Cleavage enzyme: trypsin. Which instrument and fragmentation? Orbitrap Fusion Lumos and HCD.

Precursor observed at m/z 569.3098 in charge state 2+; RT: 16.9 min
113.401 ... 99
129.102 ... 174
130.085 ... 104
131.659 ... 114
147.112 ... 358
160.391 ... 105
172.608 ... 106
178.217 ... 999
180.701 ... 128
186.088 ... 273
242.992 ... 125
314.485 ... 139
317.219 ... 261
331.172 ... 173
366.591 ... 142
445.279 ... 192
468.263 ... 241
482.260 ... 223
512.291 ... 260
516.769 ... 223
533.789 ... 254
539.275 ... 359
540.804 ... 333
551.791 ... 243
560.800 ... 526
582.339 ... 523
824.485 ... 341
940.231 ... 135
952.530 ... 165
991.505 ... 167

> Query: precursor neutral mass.
1136.605 Da, obtained as 2 × (m/z − 1.00728).

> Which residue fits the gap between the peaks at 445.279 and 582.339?
The peaks are 137.060 apart, matching histidine (H) with residue mass 137.059.

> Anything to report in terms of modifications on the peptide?
Affirmative: a diglycine remnant of ubiquitin on K4.

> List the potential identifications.
ANQK(+114.04)HQGLK - almost certain

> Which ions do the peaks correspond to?
| m/z | ion |
|---|---|
| 129.102 | y1-H2O |
| 130.085 | y1-NH3 |
| 147.112 | y1 |
| 186.088 | b2 |
| 317.219 | y3 |
| 445.279 | y4 |
| 468.263 | y7-NH3++ |
| 533.789 | y8++ |
| 560.800 | precursor-NH3++ |
| 582.339 | y5 |
| 824.485 | y6 |
| 952.530 | y7 |
| 991.505 | b8 |

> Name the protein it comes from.
DNA-dependent protein kinase catalytic subunit (PRKDC, P78527), residues 1609 to 1617.

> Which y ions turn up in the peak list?
y1, y3, y4, y5, y6, y7 and y8.

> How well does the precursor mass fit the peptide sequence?
The calculated value is m/z 569.3098, and the resulting error is 0.0 ppm.